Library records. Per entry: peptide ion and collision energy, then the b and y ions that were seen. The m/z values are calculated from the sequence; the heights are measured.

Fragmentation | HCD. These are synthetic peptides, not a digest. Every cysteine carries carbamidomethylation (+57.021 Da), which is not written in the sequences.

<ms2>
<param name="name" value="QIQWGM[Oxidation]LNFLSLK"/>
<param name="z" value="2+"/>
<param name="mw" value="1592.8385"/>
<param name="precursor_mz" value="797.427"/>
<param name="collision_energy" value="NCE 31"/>
<mz_values>147.1128 242.1499 260.1969 347.2289 370.2085 460.3130 607.3813 676.8552 721.4243 834.5084 981.5438 1038.5652 1224.6445 1352.7031</mz_values>
<intensity_values>40 52 28 63 43 26 19 10 51 25 15 100 78 36</intensity_values>
<assignment>"y1" "b2" "y2" "y3" "b3" "y4" "y5" "y11²⁺" "y6" "y7" "y8" "y9" "y10" "y11"</assignment>
</ms2>

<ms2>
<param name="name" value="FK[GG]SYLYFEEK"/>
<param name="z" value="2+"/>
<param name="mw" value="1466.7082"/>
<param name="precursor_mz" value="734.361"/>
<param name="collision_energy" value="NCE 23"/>
<mz_values>147.1128 276.1554 358.1685 390.2136 405.1980 477.2456 552.2664 640.3090 660.8271 715.3297 753.3930 828.4138 916.4564 991.4771 1063.5248 1078.5092 1192.5674 1320.6471 1321.6100</mz_values>
<intensity_values>8 15 2 55 9 16 17 4 24 22 14 13 12 19 6 100 8 2 5</intensity_values>
<assignment>"y1" "y2" "y5²⁺" "b2" "y3" "b3" "y4" "b4" "y9²⁺" "y5" "b5" "y6" "b6" "y7" "b7" "y8" "b8" "y9" "b9"</assignment>
</ms2>

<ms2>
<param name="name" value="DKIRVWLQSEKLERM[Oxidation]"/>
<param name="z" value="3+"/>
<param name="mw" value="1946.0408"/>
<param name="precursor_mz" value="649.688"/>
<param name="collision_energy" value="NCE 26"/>
<mz_values>166.0532 346.6916 454.7289 456.2767 520.3060 564.2810 628.3433 692.3760 852.4667 908.4506 911.5461</mz_values>
<intensity_values>3 6 6 3 6 6 100 9 3 9 3</intensity_values>
<assignment>"y1" "y5²⁺" "y7²⁺" "b7²⁺" "b8²⁺" "y4" "b10²⁺" "y5" "y13²⁺" "y7" "b7"</assignment>
</ms2>

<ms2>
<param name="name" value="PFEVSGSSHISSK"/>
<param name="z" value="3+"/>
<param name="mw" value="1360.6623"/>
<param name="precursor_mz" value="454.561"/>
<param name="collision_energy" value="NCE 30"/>
<mz_values>147.1128 234.1448 245.1284 286.1635 321.1768 329.6796 373.1956 374.1711 401.7063 434.2609 445.2223 464.7116 473.2395 494.7565 521.2536 559.2778 560.2715 571.3198 632.8120 658.3519 745.3839 802.4053 889.4374 988.5058 1117.5483</mz_values>
<intensity_values>18 16 38 11 38 5 8 29 11 26 45 13 8 19 2 9 3 16 7 15 13 37 100 32 6</intensity_values>
<assignment>"y1" "y2" "b2" "y5²⁺" "y3" "y6²⁺" "y7²⁺" "b3" "y8²⁺" "y4" "y9²⁺" "b9²⁺" "b4" "y10²⁺" "b10²⁺" "y11²⁺" "b5" "y5" "y12²⁺" "y6" "y7" "y8" "y9" "y10" "y11"</assignment>
</ms2>

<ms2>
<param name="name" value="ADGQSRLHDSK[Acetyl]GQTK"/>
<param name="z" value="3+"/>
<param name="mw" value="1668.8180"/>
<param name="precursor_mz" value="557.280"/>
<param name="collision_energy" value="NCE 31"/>
<mz_values>147.1128 187.0713 244.0928 248.1605 345.6927 433.2174 471.7356 490.7309 603.3461 606.3282 615.2845 619.2996 647.8104 649.8442 690.3781 711.8397 713.8735 728.3686 742.3842 762.3635 799.8977 805.4050 865.4275 942.4639 980.4544 1055.5480</mz_values>
<intensity_values>10 24 4 9 1 14 9 15 6 6 4 7 8 38 26 11 10 10 100 3 61 31 5 4 2 1</intensity_values>
<assignment>"y1" "b2" "b3" "y2" "y6²⁺" "b8²⁺" "y8²⁺" "b9²⁺" "y5" "y10²⁺" "b6" "b11²⁺" "b12²⁺" "y11²⁺" "y6" "b13²⁺" "y12²⁺" "b7" "y13²⁺" "b14²⁺" "y14²⁺" "y7" "b8" "y8" "b9" "y9"</assignment>
</ms2>

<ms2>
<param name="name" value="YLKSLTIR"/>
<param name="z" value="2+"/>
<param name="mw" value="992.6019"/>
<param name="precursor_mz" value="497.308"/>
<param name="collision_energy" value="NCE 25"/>
<mz_values>175.1190 277.1547 359.2345 389.2507 405.2496 415.7766 492.2816 502.3347 589.3668 717.4617 819.4974 830.5458</mz_values>
<intensity_values>6 26 99 8 4 26 8 17 95 100 1 7</intensity_values>
<assignment>"y1" "b2" "y6²⁺" "y3" "b3" "y7²⁺" "b4" "y4" "y5" "y6" "b7" "y7"</assignment>
</ms2>

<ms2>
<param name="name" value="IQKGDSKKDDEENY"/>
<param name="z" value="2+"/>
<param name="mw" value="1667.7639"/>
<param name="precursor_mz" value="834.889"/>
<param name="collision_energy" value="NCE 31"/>
<mz_values>182.0812 242.1499 296.1241 542.2933 687.3308 714.3179 744.3522 757.4203 778.3472 885.5153 912.3582 1115.5691 1127.4851 1244.6117 1299.5336 1373.6543 1427.6285</mz_values>
<intensity_values>12 100 42 14 53 95 82 17 21 15 25 18 26 14 53 21 43</intensity_values>
<assignment>"y1" "b2" "y2" "b5" "b12²⁺" "y12²⁺" "b13²⁺" "b7" "y13²⁺" "b8" "y7" "b10" "y9" "b11" "y11" "b12" "y12"</assignment>
</ms2>

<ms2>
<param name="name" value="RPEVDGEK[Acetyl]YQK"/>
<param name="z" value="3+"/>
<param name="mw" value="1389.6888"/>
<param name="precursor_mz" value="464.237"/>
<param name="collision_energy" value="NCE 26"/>
<mz_values>147.1128 219.6210 254.1611 275.1714 299.1532 304.6738 327.6639 383.2037 392.1852 397.7058 438.2347 477.2380 482.2722 558.7697 597.2991 608.3402 622.7990 654.3206 737.3828 783.3632 794.4043 909.4312 953.4687 1116.5320</mz_values>
<intensity_values>38 2 49 17 4 19 4 100 2 8 66 7 57 2 47 79 1 41 12 26 30 18 15 4</intensity_values>
<assignment>"y1" "y3²⁺" "b2" "y2" "b5²⁺" "y4²⁺" "b6²⁺" "b3" "b7²⁺" "y6²⁺" "y3" "b8²⁺" "b4" "b9²⁺" "b5" "y4" "b10²⁺" "b6" "y5" "b7" "y6" "y7" "b8" "b9"</assignment>
</ms2>

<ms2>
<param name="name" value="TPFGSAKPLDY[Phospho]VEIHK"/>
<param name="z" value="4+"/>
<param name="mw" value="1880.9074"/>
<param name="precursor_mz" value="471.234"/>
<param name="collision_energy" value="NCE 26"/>
<mz_values>147.1128 199.1077 199.1315 263.6528 284.1717 313.1870 346.1761 397.2558 398.5249 434.7019 492.2153 493.9130 507.7664 512.9201 526.2984 548.7574 561.2667 561.9429 579.2745 594.2938 597.2838 625.3668 629.2812 661.3312 678.8154 689.3617 696.8498 740.3658 768.8765 842.4108 868.3964 983.4234 1193.5602</mz_values>
<intensity_values>16 22 7 3 19 3 2 14 58 3 10 7 11 35 22 12 9 68 7 93 100 7 15 4 6 4 4 14 53 15 3 10 12</intensity_values>
<assignment>"y1" "b2" "y3²⁺" "y4²⁺" "y2" "y5²⁺" "b3" "y3" "y9³⁺" "y6²⁺" "y7²⁺" "y12³⁺" "b10²⁺" "y13³⁺" "y4" "y8²⁺" "b6" "y14³⁺" "b15³⁺" "y15³⁺" "y9²⁺" "y5" "b11²⁺" "y10²⁺" "b12²⁺" "b7" "y11²⁺" "y12²⁺" "y13²⁺" "y14²⁺" "y6" "y7" "y9"</assignment>
</ms2>

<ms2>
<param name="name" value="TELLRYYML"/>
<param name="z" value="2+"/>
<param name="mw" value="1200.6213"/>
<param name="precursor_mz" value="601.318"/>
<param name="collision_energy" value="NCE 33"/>
<mz_values>132.1019 231.0975 263.1424 344.1816 388.7187 457.2657 470.2504 613.3668 745.3702 776.4301 858.4542 939.4935 971.5383 1070.5339 1100.5809</mz_values>
<intensity_values>27 53 19 9 3 4 4 18 22 33 49 61 100 29 7</intensity_values>
<assignment>"y1" "b2" "y2" "b3" "b6²⁺" "b4" "b7²⁺" "b5" "y5" "b6" "y6" "b7" "y7" "b8" "y8"</assignment>
</ms2>

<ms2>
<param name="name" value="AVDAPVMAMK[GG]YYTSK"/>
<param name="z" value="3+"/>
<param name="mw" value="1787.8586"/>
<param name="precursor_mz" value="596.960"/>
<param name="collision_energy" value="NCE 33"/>
<mz_values>147.1128 171.1128 234.1448 286.1397 335.1925 357.1768 452.2322 454.2296 498.2558 517.7524 553.2980 618.7912 661.3192 716.8518 752.3704 755.3756 809.8839 903.4570 1034.4976 1105.5347 1236.5752 1335.6436 1432.6963</mz_values>
<intensity_values>29 59 18 41 26 4 3 7 27 4 11 15 41 100 10 7 4 38 47 67 79 20 5</intensity_values>
<assignment>"y1" "b2" "y2" "b3" "y3" "b4" "y6²⁺" "b5" "y4" "y7²⁺" "b6" "y9²⁺" "y5" "y11²⁺" "y12²⁺" "b8" "y13²⁺" "y6" "y7" "y8" "y9" "y10" "y11"</assignment>
</ms2>

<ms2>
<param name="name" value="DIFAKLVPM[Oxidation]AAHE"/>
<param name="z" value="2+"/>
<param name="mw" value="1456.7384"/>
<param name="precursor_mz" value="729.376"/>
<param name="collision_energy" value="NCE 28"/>
<mz_values>148.0604 229.1183 285.1194 356.1565 376.1867 427.1936 447.2238 506.2682 541.7868 551.8019 575.3188 615.3210 655.8499 671.2817 671.8630 688.4028 770.3502 787.4713 883.4342 1011.5292 1102.5966 1173.6337 1229.6348</mz_values>
<intensity_values>29 34 51 9 52 6 31 15 14 3 14 33 36 100 14 37 35 51 46 21 4 11 8</intensity_values>
<assignment>"y1" "b2" "y2" "y3" "b3" "y4" "b4" "y9²⁺" "y10²⁺" "b10²⁺" "b5" "y11²⁺" "b12²⁺" "y6" "y12²⁺" "b6" "y7" "b7" "y8" "y9" "b10" "b11" "y11"</assignment>
</ms2>

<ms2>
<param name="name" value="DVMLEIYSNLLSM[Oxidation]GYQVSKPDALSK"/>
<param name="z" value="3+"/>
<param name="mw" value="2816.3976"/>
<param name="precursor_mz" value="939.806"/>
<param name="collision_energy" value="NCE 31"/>
<mz_values>147.1128 215.1026 234.1448 346.1431 347.2289 418.2660 459.2272 533.2930 588.2698 630.3457 701.3538 720.3636 758.4407 763.8796 820.4216 845.4727 876.9637 933.9851 944.5411 977.5012 1059.0328 1072.5997 1115.5748 1180.0962 1235.6631 1236.6382 1292.6844 1439.7198 1639.8359</mz_values>
<intensity_values>12 100 25 97 11 27 29 5 44 74 11 14 15 15 21 37 9 12 18 27 28 14 30 12 9 10 30 8 10</intensity_values>
<assignment>"y1" "b2" "y2" "b3" "y3" "y4" "b4" "y5" "b5" "y6" "b6" "y13²⁺" "y7" "y14²⁺" "y15²⁺" "y8" "y16²⁺" "y17²⁺" "y9" "y18²⁺" "y19²⁺" "y10" "y20²⁺" "y21²⁺" "y11" "y22²⁺" "y12" "y13" "y15"</assignment>
</ms2>

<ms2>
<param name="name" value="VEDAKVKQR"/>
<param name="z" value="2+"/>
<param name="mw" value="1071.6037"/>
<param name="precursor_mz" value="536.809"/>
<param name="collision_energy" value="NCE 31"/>
<mz_values>175.1190 229.1183 303.1775 344.1452 365.2401 415.1823 422.7536 431.2725 487.2749 530.3409 543.2773 642.3457 658.4359 729.4730 844.4999</mz_values>
<intensity_values>19 36 23 32 76 20 100 29 75 80 20 20 38 38 79</intensity_values>
<assignment>"y1" "b2" "y2" "b3" "y6²⁺" "b4" "y7²⁺" "y3" "y8²⁺" "y4" "b5" "b6" "y5" "y6" "y7"</assignment>
</ms2>